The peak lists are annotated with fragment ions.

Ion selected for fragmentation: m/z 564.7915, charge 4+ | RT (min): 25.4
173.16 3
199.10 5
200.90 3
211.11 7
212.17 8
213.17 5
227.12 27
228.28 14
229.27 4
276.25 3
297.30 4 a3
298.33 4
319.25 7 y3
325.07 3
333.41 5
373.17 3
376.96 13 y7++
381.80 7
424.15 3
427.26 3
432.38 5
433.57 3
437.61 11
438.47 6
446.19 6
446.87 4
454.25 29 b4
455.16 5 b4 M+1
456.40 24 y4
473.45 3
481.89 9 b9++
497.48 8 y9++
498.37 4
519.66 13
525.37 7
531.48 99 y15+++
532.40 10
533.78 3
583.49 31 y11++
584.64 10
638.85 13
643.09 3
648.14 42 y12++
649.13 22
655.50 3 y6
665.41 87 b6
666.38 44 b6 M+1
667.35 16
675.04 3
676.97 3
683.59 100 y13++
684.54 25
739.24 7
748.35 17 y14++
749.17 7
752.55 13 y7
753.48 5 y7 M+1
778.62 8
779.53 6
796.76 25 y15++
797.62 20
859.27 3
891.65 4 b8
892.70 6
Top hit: ARPEPNPEAEGDLKPAKHGSR, 99%
Formula: C95H154N32O32
Precursor error: -1.7 ppm
Backbone bonds with an ion: 11 of 20
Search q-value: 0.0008
Neutral mass: 2255.137 Da
Order taken from the database: A1-E4, P5-N6, G11-D12, L13-K14, A16-K17, G19-R21

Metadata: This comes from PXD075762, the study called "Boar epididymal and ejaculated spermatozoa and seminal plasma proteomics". Biological source: Sus scrofa domesticus. The sample: strain: Pietrain; material: ejaculated spermatozoa; health: mature fertile; fraction: gel band 16; extract: SDS extraction, SDS-PAGE in-gel tryptic digest. The protease used was trypsin. Recorded with CID fragmentation (instrument: LTQ Orbitrap Velos). The fragment scans are low resolution (about ±0.5 m/z).